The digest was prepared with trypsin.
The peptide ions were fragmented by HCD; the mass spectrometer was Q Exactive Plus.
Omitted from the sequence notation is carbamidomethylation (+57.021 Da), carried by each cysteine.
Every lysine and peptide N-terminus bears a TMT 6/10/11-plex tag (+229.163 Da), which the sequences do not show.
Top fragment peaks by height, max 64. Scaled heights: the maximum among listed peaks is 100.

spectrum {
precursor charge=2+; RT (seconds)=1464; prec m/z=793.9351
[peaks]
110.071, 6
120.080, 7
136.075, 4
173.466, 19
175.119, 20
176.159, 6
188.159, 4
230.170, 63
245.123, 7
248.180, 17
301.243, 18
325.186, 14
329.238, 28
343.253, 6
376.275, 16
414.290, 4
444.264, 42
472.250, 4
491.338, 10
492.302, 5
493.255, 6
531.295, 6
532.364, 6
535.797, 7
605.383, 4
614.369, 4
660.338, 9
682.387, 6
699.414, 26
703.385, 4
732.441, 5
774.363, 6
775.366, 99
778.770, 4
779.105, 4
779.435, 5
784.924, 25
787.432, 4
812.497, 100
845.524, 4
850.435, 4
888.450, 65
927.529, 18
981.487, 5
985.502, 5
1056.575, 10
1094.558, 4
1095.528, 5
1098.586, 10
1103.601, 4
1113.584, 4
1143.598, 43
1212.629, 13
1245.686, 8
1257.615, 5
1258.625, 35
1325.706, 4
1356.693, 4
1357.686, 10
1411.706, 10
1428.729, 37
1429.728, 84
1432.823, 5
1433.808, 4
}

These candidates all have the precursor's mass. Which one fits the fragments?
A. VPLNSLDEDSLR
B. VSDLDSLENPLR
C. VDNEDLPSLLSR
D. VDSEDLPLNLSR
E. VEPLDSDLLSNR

Choice D, VDSEDLPLNLSR.

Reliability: 99%
Peak identities: 175.119 (y1) | 230.170 (intact tag) | 245.123 (y2-NH3) | 301.243 (a1) | 325.186 (internal PLN) | 329.238 (b1) | 444.264 (b2) | 472.250 (y4-NH3) | 531.295 (b3) | 660.338 (b4) | 682.387 (y6-NH3) | 699.414 (y6) | 775.366 (b5) | 784.924 (prec-H2O^2) | 812.497 (y7) | 888.450 (b6) | 927.529 (y8) | 985.502 (b7) | 1056.575 (y9) | 1098.586 (b8) | 1143.598 (y10) | 1212.629 (b9) | 1258.625 (y11) | 1325.706 (b10)